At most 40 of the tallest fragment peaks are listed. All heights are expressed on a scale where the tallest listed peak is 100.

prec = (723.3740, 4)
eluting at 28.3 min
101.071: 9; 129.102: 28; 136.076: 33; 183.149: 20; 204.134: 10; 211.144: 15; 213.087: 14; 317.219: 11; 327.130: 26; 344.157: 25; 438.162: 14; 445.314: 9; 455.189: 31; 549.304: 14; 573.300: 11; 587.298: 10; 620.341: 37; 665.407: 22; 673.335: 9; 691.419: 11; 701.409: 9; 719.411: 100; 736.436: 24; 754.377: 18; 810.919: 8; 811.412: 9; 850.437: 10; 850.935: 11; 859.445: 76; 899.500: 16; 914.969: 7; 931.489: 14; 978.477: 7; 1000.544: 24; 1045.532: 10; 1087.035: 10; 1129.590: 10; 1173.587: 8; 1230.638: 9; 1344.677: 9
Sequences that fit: {"KSIGYAVPDNQPLYNTETYAGYKLGK": "99%"}
Molecular formula: C132H200N32O41; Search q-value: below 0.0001; Organism: Akkermansia muciniphila; Residues the ladder does not order: K1-Y5, P8-D9, A20-Y22, G25-K26
Fragment assignments:
204.134 y2
317.219 y3
445.314 y4
736.436 y7
899.500 y8
1000.544 y9
1129.590 y10
1230.638 y11
1344.677 y12
754.377 y13^2
810.919 y14^2
859.445 y15^2
573.300 y15^3
549.304 b5
620.341 b6
719.411 b7
931.489 b9
1045.532 b10
1173.587 b11
587.298 b11^2
129.102 y1-18
850.437 y15-18^2
850.935 y15-17^2
914.969 y16-17^2
691.419 a7
183.149 int PL-28
211.144 int PL
213.087 int PD
327.130 int PDN
455.189 int PDNQ
101.071 imm. Q
136.076 imm. Y

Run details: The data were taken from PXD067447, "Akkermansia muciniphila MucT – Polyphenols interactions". The analysed material came from Akkermansia muciniphila ATCC BAA-835. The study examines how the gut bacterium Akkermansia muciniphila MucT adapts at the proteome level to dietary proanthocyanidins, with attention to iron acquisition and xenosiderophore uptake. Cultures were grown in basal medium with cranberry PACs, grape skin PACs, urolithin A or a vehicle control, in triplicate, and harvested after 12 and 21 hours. Conditions of this sample: strain: MucT (ATCC BAA-835); material: cells; medium: basal medium; treatment: vehicle control; time: 21 h. The sample was digested using trypsin. MS/MS on Orbitrap Exploris 480, fragmentation by HCD.